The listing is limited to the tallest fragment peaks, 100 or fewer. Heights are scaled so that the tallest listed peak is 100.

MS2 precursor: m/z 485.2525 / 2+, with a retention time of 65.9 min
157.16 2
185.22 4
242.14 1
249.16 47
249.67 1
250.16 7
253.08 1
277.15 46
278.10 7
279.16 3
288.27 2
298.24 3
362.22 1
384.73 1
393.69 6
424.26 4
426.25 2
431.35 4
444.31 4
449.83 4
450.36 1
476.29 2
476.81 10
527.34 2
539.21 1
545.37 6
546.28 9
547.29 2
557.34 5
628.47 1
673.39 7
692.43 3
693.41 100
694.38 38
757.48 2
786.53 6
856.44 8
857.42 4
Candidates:
- IYFDGNLK [near certain, 98%]
Modified residues: none; Formula: C46H68N10O13; Calculated monoisotopic mass: 968.4967 Da; Mass error: -6.5 ppm; Intensity explained: 75%; Cleavages seen: 4 of 7; Species: Prymnesium parvum; Measured neutral mass: 968.490 Da; Order taken from the database: G5-K8
Peak assignments: a2 (249.16) | b2 (277.15) | b3 (424.26) | y4 (431.35) | precursor-H2O^2 (476.29) | y5 (546.28) | y5 M+1 (547.29) | b6-H2O (692.43) | y6 (693.41) | y6 M+1 (694.38) | y7 (856.44) | y7 M+1 (857.42)

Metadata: Taxon: Prymnesium parvum. Peptides were produced with trypsin as the protease. The instrument was Orbitrap Fusion, and the fragmentation method was CID. Fragments were measured at unit resolution, so match them within 0.5 m/z.